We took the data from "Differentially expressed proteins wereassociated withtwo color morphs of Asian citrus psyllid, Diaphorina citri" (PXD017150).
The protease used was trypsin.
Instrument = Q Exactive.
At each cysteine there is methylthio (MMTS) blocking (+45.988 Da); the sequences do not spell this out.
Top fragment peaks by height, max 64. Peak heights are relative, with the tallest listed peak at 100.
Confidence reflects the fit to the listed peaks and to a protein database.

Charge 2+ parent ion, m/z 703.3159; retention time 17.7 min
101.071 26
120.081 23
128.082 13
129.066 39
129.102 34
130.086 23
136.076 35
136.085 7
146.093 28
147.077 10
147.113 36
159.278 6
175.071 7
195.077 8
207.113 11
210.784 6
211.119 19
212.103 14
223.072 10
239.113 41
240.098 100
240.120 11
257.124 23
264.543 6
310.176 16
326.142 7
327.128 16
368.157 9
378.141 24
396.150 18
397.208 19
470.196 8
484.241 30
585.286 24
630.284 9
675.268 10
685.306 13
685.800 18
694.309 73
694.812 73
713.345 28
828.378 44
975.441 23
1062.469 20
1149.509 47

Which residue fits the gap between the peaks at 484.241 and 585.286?
Between the peaks lies a gap of 101.045, matching threonine (T), for which the residue mass is 101.048.

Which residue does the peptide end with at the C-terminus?
Lysine, i.e. K.

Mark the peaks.
y1 = 147.113 | y2 = 310.176 | y3 = 397.208 | y4 = 484.241 | y5 = 585.286 | y6 = 713.345 | y7 = 828.378 | y8 = 975.441 | y9 = 1062.469 | y10 = 1149.509 | b2 = 257.124 | y1-H2O = 129.102 | y1-NH3 = 130.086 | y11-H2O²⁺ = 630.284 | b2-H2O = 239.113 | b2-NH3 = 240.098 | b3-H2O = 326.142 | b3-NH3 = 327.128 | b6-H2O = 675.268 | a1 = 101.071 | parent-H2O²⁺ = 694.309 | internal SS-CO = 147.077 | internal SS = 175.071 | imm(F) = 120.081 | imm(Y) = 136.076 | parent-H2O²⁺ isotope = 694.812

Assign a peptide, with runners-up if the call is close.
QQSSFDQTSSYK
Reliability: almost certain
Runners-up: none found